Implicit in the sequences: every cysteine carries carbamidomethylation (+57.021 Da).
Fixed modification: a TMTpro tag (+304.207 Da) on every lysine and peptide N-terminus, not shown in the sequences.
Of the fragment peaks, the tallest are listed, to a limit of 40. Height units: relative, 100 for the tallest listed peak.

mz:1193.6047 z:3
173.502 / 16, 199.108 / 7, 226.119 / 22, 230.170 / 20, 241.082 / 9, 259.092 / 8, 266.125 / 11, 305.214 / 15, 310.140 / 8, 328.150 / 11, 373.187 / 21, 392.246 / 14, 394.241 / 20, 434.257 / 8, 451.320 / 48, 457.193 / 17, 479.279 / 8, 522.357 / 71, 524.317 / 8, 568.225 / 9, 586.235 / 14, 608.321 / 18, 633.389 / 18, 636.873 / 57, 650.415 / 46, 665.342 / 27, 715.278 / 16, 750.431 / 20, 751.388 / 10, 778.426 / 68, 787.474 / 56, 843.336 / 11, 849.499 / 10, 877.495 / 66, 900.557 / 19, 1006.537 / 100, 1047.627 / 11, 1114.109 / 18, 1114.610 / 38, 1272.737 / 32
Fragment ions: 451.320: y1 +K, 522.357: y2 +A, 650.415: y3 +Q, 787.474: y4 +H, 394.241: y4^2+, 900.557: y5 +L, 1047.627: y6 +F, 524.317: y6^2+, 1272.737: y8 +PQ, 636.873: y8^2+, 392.246: b1 +S, 479.279: b2 +S, 608.321: b3 +E, 665.342: b4 +G, 778.426: b5 +L, 877.495: b6 +V, 1006.537: b7 +E, 633.389: y3-NH3, 750.431: a5, 849.499: a6, 199.108: int. PT, 226.119: int. PQ, 241.082: int. EE-H2O, 259.092: int. EE, 266.125: int. HQ, 310.140: int. EPT-H2O, 328.150: int. EPT, 373.187: int. PQF, 457.193: int. EPTE, 586.235: int. PTEEE, 715.278: int. PTEEEE, 751.388: int. PQFLHQ, 305.214: intact tag
Rank 1: SSEGLVEPTEEEEQLTEDPQFLHQAK
Est. probability: 0.99
Chemical formula: C143[13C]14H246N34[15N]4O56
Theoretical neutral mass: 3577.7921 Da
Precursor error: +0.0 ppm
Share of listed intensity explained: 88%
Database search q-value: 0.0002
From protein: Synapse-associated protein 1 (Syap1, A6K2N4)
Organism: Rattus norvegicus

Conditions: The sample was taken from Rattus norvegicus. Experimental condition: material: whole brain. Proteolytic enzyme: trypsin. Instrument: Orbitrap Fusion (fragmentation by HCD).